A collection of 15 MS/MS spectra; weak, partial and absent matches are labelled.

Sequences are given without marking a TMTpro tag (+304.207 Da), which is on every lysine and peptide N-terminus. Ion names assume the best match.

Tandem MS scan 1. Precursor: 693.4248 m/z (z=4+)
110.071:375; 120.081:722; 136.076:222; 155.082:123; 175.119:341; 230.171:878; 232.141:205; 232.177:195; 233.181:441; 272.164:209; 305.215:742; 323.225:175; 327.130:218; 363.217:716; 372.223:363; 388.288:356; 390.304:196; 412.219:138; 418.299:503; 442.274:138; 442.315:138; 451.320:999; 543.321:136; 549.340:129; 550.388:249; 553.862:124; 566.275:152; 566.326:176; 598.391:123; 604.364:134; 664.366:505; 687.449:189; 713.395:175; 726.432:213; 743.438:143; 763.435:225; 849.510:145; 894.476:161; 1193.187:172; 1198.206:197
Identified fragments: 305.22 [whole tag], 390.30 [a1], 418.30 [b1], 442.32 [y2^2], 451.32 [y1], 549.34 [b2], 664.37 [b3], 763.44 [b4], 894.48 [b5]
Peptide call: LMDVMAKEM[Oxidation]LTKK
ID confidence: high, 85%
Error: +14.0 ppm
Explained intensity: 31%
Backbone bonds with an ion: 7 of 12
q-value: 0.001
Protein: Splicing factor 3A subunit 3 (SF3A3, Q12874)
Location: 18-30

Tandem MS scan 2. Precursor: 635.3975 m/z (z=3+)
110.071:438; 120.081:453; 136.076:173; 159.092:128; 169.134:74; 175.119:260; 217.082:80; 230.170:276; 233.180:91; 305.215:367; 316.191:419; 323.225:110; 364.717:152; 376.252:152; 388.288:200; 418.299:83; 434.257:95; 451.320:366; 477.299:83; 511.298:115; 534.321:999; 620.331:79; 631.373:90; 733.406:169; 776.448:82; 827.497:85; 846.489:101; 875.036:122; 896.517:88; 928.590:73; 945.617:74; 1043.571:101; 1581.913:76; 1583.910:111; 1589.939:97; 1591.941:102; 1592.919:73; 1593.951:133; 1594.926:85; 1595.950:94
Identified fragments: 305.22 [whole tag], 434.26 [b1], 451.32 [y1], 733.41 [b4], 846.49 [b5], 928.59 [y5-NH3], 945.62 [y5]
Peptide call: ELGELIPLRQK
ID confidence: high, 90%
Error: -2.4 ppm
Explained intensity: 18%
Backbone bonds with an ion: 5 of 10
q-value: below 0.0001
Protein: Nuclear mitotic apparatus protein 1 (NUMA1, Q14980)
Location: 1405-1415

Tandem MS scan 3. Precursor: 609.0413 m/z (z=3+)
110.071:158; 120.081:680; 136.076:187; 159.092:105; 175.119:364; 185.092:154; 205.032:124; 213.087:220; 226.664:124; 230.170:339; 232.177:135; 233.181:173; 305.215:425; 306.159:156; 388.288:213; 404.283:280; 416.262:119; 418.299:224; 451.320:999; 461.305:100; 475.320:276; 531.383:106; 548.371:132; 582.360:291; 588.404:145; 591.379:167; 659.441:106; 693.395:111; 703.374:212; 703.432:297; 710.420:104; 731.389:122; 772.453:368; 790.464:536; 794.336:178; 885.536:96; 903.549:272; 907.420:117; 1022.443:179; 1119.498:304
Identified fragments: 305.22 [whole tag], 404.28 [b1], 451.32 [y1], 475.32 [b2], 582.36 [y2], 588.40 [b3], 693.40 [y3-NH3], 703.43 [b4], 710.42 [y3], 772.45 [b5-H2O], 790.46 [b5], 885.54 [b6-H2O], 903.55 [b6]
Peptide call: VALDSLVLQMK
ID confidence: very high, 99%
Error: -1.0 ppm
Explained intensity: 45%
Backbone bonds with an ion: 9 of 10
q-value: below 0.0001
Protein: Probable ATP-dependent RNA helicase DHX34 (DHX34, Q14147)
Location: 523-533

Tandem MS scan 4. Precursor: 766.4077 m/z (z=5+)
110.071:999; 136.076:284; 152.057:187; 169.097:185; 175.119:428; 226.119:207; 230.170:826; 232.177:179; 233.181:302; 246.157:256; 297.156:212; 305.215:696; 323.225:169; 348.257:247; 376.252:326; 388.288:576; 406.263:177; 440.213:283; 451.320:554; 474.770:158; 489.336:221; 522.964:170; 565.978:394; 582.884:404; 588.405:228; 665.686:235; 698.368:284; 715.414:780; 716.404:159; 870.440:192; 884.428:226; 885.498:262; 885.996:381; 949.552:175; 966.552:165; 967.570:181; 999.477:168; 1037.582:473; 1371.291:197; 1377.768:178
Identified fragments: 110.07 [H immonium], 136.08 [Y immonium], 175.12 [y1], 246.16 [y2], 305.22 [whole tag], 406.26 [b1], 522.96 [b8^3], 565.98 [b9^3], 665.69 [b12^3], 698.37 [b3], 715.41 [b7^2], 870.44 [y8-CH4SO], 884.43 [b5]
Peptide call: TYEEGLKHEANNPQLKEGLQNM[Oxidation]EAR
ID confidence: high, 90%
Error: -1.9 ppm
Explained intensity: 40%
Backbone bonds with an ion: 9 of 24
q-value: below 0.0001
Protein: Stress-induced-phosphoprotein 1 (STIP1, P31948)
Location: 94-118

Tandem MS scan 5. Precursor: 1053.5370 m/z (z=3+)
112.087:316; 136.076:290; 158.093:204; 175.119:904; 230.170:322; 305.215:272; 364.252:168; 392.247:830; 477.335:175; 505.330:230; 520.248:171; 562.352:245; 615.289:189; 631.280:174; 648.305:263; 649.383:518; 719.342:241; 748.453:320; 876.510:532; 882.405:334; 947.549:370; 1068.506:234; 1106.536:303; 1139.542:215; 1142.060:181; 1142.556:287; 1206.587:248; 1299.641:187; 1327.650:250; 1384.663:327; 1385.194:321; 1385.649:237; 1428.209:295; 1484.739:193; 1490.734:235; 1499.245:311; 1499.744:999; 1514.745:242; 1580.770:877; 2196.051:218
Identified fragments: 112.09 [R-NH3 immonium], 136.08 [Y immonium], 158.09 [y1-NH3], 175.12 [y1], 305.22 [whole tag], 364.25 [a1], 392.25 [b1], 477.34 [a2], 505.33 [b2], 520.25 [y6], 562.35 [b3], 631.28 [y8-NH3], 648.31 [y8], 649.38 [b4], 719.34 [y9], 748.45 [b5], 876.51 [b6], 882.41 [y10], 947.55 [b7], 1068.51 [y12], 1106.54 [y24^2], 1139.54 [y13], 1142.06 [y25^2], 1142.56 [y25^2 13C], 1327.65 [y29^2], 1580.77 [y18]
Peptide call: SLGSVQAPSYGARPVSSAASVYAGAGGSGSR
ID confidence: very high, 99%
Error: -5.9 ppm
Explained intensity: 67%
Backbone bonds with an ion: 15 of 30
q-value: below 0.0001
Protein: Keratin, type I cytoskeletal 18 (KRT18, P05783)
Location: 15-45

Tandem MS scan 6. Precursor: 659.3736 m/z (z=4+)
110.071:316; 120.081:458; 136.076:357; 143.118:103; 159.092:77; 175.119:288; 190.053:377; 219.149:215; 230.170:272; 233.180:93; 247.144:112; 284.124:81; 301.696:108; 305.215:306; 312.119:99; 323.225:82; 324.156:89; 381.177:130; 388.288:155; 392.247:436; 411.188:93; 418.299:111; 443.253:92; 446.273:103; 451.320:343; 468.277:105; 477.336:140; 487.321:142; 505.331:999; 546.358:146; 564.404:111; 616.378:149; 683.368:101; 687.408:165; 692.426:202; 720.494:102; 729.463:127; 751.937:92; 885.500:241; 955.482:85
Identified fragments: 284.12 [int PEG], 305.22 [whole tag], 324.16 [int PPE], 381.18 [int PPEG], 392.25 [b1], 451.32 [y1], 477.34 [a2], 487.32 [b2-H2O], 505.33 [b2], 692.43 [y4], 885.50 [b6]
Peptide call: SIPPEGLAQSELM[Oxidation]RLPSGK
ID confidence: high, 90%
Error: -2.1 ppm
Explained intensity: 40%
Backbone bonds with an ion: 5 of 18
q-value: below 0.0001
Protein: Phenylalanine--tRNA ligase alpha subunit (FARSA, Q9Y285)
Location: 83-101

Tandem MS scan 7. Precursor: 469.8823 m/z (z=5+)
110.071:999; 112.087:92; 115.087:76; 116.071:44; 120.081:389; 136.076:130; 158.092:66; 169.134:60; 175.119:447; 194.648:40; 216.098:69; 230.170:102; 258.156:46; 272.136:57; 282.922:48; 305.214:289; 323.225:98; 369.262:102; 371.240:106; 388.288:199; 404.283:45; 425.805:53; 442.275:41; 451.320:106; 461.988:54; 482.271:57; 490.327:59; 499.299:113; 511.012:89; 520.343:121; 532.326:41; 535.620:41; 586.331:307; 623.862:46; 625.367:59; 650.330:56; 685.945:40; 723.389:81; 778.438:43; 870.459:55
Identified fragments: 110.07 [H immonium], 112.09 [R-NH3 immonium], 120.08 [F immonium], 158.09 [y1-NH3], 175.12 [y1], 216.10 [int SQ], 258.16 [y2-CH4SO], 305.21 [whole tag], 369.26 [b1^2], 371.24 [y3-CH4SO], 425.81 [b2^2], 490.33 [b3^2], 499.30 [y4-CH4SO], 520.34 [b5^3], 586.33 [y5-CH4SO], 650.33 [y5], 723.39 [y6-CH4SO], 870.46 [y7-CH4SO]
Peptide call: KIEKFHSQLM[Oxidation]R
ID confidence: very high, 98%
Error: -5.1 ppm
Explained intensity: 69%
Backbone bonds with an ion: 6 of 10
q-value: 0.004
Protein: Signal recognition particle 9 kDa protein (SRP9, P49458)
Location: 61-71

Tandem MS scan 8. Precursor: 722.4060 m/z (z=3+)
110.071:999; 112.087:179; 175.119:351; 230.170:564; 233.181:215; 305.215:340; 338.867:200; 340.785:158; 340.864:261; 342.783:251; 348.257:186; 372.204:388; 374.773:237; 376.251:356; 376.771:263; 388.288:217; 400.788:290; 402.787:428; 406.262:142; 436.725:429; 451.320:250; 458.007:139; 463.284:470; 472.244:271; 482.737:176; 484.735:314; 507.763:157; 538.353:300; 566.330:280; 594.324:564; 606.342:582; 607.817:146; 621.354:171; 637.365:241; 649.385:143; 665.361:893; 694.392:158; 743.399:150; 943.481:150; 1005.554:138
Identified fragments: 112.09 [R-NH3 immonium], 175.12 [y1], 305.22 [whole tag], 406.26 [b1], 621.35 [b3]
Peptide call: TSQVGAASAPAKESPR
ID confidence: low, 60%
Could also be: TGNMARVMVRYMK (very low, 5%)

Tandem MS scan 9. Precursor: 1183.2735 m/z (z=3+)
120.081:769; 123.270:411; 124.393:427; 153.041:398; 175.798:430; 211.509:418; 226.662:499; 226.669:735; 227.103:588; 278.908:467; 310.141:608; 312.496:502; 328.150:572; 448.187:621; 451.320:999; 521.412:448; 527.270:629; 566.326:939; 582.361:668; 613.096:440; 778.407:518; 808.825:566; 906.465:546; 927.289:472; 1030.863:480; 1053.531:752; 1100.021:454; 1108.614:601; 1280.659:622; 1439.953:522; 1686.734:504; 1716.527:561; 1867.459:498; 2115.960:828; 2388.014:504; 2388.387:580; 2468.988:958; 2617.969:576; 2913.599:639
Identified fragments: 120.08 [F immonium], 310.14 [int PET-H2O], 328.15 [int PET], 451.32 [y1], 566.33 [b2], 582.36 [y2], 778.41 [b4], 906.47 [b5], 1053.53 [b6], 1108.61 [y7-CH4SO], 1280.66 [b8]
Peptide call: NFPDQFVQITDPTQPETIAVM[Oxidation]SWMK
ID confidence: high, 90%
Error: -1.1 ppm
Explained intensity: 33%
Backbone bonds with an ion: 7 of 24
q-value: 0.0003
Protein: Carboxypeptidase D (CPD, O75976)
Location: 636-660

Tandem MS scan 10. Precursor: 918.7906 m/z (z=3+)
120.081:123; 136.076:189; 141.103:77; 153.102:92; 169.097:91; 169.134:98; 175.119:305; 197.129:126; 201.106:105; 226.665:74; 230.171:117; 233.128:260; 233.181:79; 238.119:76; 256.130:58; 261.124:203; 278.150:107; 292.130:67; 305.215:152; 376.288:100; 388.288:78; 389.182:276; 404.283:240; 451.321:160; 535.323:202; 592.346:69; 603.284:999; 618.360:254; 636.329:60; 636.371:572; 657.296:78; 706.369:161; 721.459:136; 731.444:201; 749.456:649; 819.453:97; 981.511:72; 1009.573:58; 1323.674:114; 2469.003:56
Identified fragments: 136.08 [Y immonium], 169.13 [int PV-CO], 175.12 [y1], 197.13 [int PV], 233.13 [int PY-CO], 238.12 [y4^2], 261.12 [int PY], 292.13 [int YQ], 305.22 [whole tag], 376.29 [a1], 389.18 [int PYQ], 404.28 [b1], 535.32 [b2], 603.28 [y6], 618.36 [b3-H2O], 636.37 [b3], 721.46 [a4], 731.44 [b4-H2O], 749.46 [b4], 1009.57 [b6]
Peptide call: VMTIPYQPM[Oxidation]P[Oxidation]ASSPVICAGGQDR
ID confidence: very low, 30%
Could also be: VMTIPYQPM[Oxidation]PASSP[Oxidation]VICAGGQDR (very low, 30%); VMTIPYQP[Oxidation]M[Oxidation]PASSPVICAGGQDR (very low, 25%)
Protein: Poly(rC)-binding protein 1 (PCBP1, Q15365)
Location: 178-200

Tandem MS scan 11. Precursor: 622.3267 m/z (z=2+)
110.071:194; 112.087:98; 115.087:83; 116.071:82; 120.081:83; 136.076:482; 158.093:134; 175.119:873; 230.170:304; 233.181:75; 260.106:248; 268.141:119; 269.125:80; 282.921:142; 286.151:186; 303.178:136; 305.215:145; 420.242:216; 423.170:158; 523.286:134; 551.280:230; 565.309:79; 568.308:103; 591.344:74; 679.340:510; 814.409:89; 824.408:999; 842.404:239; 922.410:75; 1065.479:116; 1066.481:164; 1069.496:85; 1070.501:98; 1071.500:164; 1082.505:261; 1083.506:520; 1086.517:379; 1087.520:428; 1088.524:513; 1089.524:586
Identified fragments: 112.09 [R-NH3 immonium], 136.08 [Y immonium], 158.09 [y1-NH3], 175.12 [y1], 260.11 [int MQ], 286.15 [y2-NH3], 303.18 [y2], 305.22 [whole tag], 420.24 [b1], 423.17 [int MQY], 523.29 [a2], 551.28 [b2], 565.31 [y4], 679.34 [b3], 814.41 [a4], 824.41 [y6], 842.40 [b4]
Peptide call: DMQYVQR
ID confidence: very high, 99%
Error: +3.0 ppm
Explained intensity: 51%
Backbone bonds with an ion: 6 of 6
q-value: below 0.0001
Protein: Cytoplasmic 60S subunit biogenesis factor ZNF622 (ZNF622, Q969S3)
Location: 444-450

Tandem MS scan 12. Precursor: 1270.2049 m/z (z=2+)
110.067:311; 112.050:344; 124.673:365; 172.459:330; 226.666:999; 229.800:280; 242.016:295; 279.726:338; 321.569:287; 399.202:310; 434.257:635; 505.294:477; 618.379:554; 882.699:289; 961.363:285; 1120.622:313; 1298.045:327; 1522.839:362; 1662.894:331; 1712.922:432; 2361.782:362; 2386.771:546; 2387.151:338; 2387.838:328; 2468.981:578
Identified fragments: 434.26 [b1], 505.29 [b2], 618.38 [b3], 1522.84 [y13]
Peptide call: EALAQTVLAEVPTQLVSYFR
ID confidence: low, 60%

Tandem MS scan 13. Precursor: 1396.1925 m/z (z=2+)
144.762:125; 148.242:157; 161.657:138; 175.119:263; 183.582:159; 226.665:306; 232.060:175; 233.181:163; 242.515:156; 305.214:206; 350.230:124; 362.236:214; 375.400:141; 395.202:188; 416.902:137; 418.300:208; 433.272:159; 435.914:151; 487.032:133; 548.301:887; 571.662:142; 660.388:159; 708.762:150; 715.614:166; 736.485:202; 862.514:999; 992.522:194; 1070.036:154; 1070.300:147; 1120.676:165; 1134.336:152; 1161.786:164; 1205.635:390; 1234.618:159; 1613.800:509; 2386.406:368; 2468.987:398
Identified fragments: 175.12 [y1], 305.21 [whole tag], 362.24 [b1], 395.20 [y3], 433.27 [b2], 548.30 [b3], 862.51 [y8], 992.52 [b7], 1205.64 [y11], 1613.80 [y15]
Peptide call: GADLTTEADSGYTPMDLAVALGYR
ID confidence: high, 90%
Error: -0.1 ppm
Explained intensity: 46%
Backbone bonds with an ion: 9 of 23
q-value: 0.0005
Protein: DNA-binding protein RFXANK (RFXANK, O14593)
Location: 213-236

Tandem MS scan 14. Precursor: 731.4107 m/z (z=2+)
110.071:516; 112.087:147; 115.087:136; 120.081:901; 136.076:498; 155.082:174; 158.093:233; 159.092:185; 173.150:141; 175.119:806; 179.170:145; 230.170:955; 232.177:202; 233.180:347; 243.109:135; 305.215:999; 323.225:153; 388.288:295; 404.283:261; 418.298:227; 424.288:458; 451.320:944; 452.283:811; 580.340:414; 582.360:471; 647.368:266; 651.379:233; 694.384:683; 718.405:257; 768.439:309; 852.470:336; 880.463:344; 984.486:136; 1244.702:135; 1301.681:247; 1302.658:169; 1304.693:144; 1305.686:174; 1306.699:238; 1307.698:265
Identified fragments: 120.08 [F immonium], 305.22 [whole tag], 451.32 [y1], 580.34 [b3], 694.38 [b4], 768.44 [y4]
Peptide call: AFGNSTEK
ID confidence: high, 85%
Error: -3.5 ppm
Explained intensity: 29%
Backbone bonds with an ion: 3 of 7
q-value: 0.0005
Protein: Ubiquitin carboxyl-terminal hydrolase 16 (USP16, Q9Y5T5)
Location: 326-333

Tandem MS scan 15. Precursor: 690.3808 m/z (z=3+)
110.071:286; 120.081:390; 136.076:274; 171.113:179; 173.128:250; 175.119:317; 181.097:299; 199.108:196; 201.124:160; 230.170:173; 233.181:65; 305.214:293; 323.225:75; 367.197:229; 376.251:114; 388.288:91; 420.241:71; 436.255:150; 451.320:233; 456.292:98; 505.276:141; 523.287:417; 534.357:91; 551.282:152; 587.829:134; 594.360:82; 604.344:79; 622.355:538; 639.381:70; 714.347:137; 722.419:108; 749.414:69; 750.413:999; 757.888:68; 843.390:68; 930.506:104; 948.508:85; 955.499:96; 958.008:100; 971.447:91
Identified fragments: 120.08 [F immonium], 136.08 [Y immonium], 175.12 [y1], 305.21 [whole tag], 456.29 [y4], 587.83 [y10^2], 639.38 [a3], 757.89 [b10^2]
Peptide call: QYALDRMQFGVPLAR
ID confidence: high, 90%
Error: -0.3 ppm
Explained intensity: 22%
Backbone bonds with an ion: 4 of 14
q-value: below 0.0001
Protein: Glutaryl-CoA dehydrogenase, mitochondrial (GCDH, Q92947)
Location: 314-328

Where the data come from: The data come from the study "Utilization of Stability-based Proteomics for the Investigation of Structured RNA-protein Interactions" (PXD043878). Organism of origin: Homo sapiens. LNCaP nuclear lysates treated with RNA ligands; SPROX, TPP or triple helix pulldown; iFASP digestion, TMT 16-plex labelling, offline C18 cleanup; LC-MS/MS on Orbitrap Exploris 480. Experimental condition: strain: LNCaP; material: nuclear lysate. The digest was prepared with trypsin. Tandem mass spectra were obtained on Orbitrap Exploris 480 by means of HCD fragmentation.